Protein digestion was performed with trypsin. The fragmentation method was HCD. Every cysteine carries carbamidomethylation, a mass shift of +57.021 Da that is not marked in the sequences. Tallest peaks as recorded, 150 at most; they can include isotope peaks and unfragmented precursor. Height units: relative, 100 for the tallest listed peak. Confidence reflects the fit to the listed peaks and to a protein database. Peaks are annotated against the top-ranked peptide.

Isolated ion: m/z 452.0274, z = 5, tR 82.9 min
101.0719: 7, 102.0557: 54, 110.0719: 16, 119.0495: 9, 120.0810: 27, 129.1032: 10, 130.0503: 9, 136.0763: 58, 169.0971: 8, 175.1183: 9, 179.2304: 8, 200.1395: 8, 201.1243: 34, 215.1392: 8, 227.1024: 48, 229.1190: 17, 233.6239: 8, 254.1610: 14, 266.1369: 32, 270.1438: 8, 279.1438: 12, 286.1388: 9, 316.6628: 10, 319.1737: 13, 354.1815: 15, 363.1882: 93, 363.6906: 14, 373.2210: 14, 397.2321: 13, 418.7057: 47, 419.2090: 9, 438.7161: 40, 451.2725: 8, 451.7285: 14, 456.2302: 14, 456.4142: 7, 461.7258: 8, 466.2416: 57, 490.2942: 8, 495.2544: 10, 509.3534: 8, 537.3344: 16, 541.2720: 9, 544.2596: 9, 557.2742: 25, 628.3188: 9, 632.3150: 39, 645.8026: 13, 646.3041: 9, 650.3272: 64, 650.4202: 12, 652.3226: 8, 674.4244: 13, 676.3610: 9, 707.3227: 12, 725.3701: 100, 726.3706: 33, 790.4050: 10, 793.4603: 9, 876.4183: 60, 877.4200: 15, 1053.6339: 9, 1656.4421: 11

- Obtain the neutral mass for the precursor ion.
  The neutral mass is 2255.101 Da, from (m/z − 1.00728) × 5.

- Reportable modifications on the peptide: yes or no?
  No, none.

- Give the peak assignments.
  175.1183 -> y1+, 319.1737 -> y3+, 456.2302 -> y4+, 557.2742 -> y5+, 279.1438 -> y5++, 628.3188 -> y6+, 725.3701 -> y7+, 363.1882 -> y7++, 541.2720 -> y10++, 254.1610 -> b2+, 466.2416 -> b4+, 233.6239 -> b4++, 650.3272 -> b6+, 876.4183 -> b8+, 438.7161 -> b8++, 495.2544 -> b9++, 645.8026 -> b12++, 354.1815 -> y7-H2O++, 418.7057 -> y8-NH3++, 632.3150 -> b6-H2O+, 316.6628 -> b6-H2O++, 169.0971 -> PA internal, 201.1243 -> DL-CO internal, 227.1024 -> PE internal, 229.1190 -> DL internal, 270.1438 -> PAT internal, 286.1388 -> GDL internal, 101.0719 -> imm(Q), 102.0557 -> imm(E), 110.0719 -> imm(H), 363.6906 -> y7++ M+1, 419.2090 -> y8-NH3++ M+1, 646.3041 -> b12++ M+1, 726.3706 -> y7+ M+1, 877.4200 -> b8+ M+1

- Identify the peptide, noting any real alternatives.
  PRPDPSPEIEGDLQPATHGSR
ID confidence: 99%
Alternative assignments: none close

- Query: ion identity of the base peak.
  Assignment for m/z 725.3701: y7+, i.e. the last 7 residues (PATHGSR), charge 1+.

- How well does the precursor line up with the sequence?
  The calculated value is m/z 452.0259, and the resulting error is +3.3 ppm.

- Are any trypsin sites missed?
  None present.